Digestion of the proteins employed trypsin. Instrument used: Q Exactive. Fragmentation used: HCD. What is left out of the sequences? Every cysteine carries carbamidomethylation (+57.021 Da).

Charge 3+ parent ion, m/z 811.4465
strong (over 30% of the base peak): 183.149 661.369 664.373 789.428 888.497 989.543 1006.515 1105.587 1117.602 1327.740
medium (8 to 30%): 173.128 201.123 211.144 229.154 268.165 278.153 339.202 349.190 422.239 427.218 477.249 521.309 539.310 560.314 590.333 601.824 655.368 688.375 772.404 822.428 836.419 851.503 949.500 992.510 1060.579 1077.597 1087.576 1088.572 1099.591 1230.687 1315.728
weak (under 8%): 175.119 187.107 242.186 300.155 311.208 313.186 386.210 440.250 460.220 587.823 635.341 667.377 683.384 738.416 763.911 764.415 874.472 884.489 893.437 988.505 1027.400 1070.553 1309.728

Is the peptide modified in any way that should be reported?
No.

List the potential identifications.
- LKETYNSLGVPIGATVQAIQAMK: 99%

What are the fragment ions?
y2 at 278.153; y3 at 349.190; y4 at 477.249; y5 at 590.333; y6 at 661.369; y7 at 789.428; y8 at 888.497; y9 at 989.543; y10 at 1060.579; y11 at 1117.602; y12 at 1230.687; y13 at 1327.740; y13++ at 664.373; b2 at 242.186; b5 at 635.341; b7 at 836.419; b8 at 949.500; b9 at 1006.515; b10 at 1105.587; b11++ at 601.824; b12 at 1315.728; y4-NH3 at 460.220; y7-NH3 at 772.404; y11-H2O at 1099.591; y13-H2O at 1309.728; y13-H2O++ at 655.368; b9-H2O at 988.505; b10-H2O at 1087.576; b15-H2O++ at 763.911; a10 at 1077.597; int(SL-CO) at 173.128; int(PI-CO) at 183.149; int(SL) at 201.123; int(PI) at 211.144; int(PIG) at 268.165; int(QAI) at 313.186; int(PIGA) at 339.202; int(PIGAT) at 440.250; b15-H2O++ M+1 at 764.415; b10-H2O M+1 at 1088.572